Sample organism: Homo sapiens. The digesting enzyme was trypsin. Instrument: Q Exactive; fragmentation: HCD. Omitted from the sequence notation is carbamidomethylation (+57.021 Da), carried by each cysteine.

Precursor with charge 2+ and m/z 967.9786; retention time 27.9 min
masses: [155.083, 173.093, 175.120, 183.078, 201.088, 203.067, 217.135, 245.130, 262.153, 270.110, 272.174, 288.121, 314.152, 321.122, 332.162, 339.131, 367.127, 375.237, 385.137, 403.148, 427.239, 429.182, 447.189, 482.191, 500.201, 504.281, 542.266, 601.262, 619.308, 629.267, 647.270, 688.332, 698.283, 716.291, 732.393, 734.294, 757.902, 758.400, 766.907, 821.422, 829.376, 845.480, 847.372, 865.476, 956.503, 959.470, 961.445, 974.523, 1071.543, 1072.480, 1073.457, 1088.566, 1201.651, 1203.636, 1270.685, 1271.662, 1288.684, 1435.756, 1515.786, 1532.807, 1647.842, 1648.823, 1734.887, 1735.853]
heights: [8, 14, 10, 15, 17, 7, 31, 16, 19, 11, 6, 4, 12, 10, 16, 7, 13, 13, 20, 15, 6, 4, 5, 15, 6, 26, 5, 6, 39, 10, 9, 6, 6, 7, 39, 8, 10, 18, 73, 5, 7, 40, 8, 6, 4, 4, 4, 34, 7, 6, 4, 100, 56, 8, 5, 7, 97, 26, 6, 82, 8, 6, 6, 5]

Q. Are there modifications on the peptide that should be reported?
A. No modifications to list.

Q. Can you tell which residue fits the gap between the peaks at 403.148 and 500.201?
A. Gap of 97.053 observed, consistent with residue mass 97.053 for proline (P).

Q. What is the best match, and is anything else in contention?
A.
* EASDPFSLNELLDELSR (almost certain)

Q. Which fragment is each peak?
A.
173.093	a2
175.120	y1
183.078	b2-H2O
201.088	b2
203.067	internal SD
217.135	internal PF-CO
245.130	internal PF
262.153	y2
270.110	b3-H2O
288.121	b3
314.152	internal PFS-H2O
332.162	internal PFS
375.237	y3
385.137	b4-H2O
403.148	b4
447.189	internal SDPF
482.191	b5-H2O
500.201	b5
504.281	y4
619.308	y5
629.267	b6-H2O
647.270	b6
688.332	internal PFSLNE
716.291	b7-H2O
732.393	y6
757.902	y13-H2O++
758.400	y13-NH3++
766.907	y13++
829.376	b8-H2O
845.480	y7
956.503	y8-H2O
959.470	parent-NH3++
974.523	y8
1071.543	y9-NH3
1073.457	b10-NH3
1088.566	y9
1201.651	y10
1271.662	y11-NH3
1288.684	y11
1435.756	y12
1515.786	y13-NH3
1532.807	y13
1647.842	y14

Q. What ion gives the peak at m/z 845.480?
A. The ion observed at m/z 845.480 is y7. It represents the last 7 residues (LLDELSR), charge 1+.

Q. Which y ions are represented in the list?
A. y1, y2, y3, y4, y5, y6, y7, y8, y9, y10, y11, y12, y13 and y14.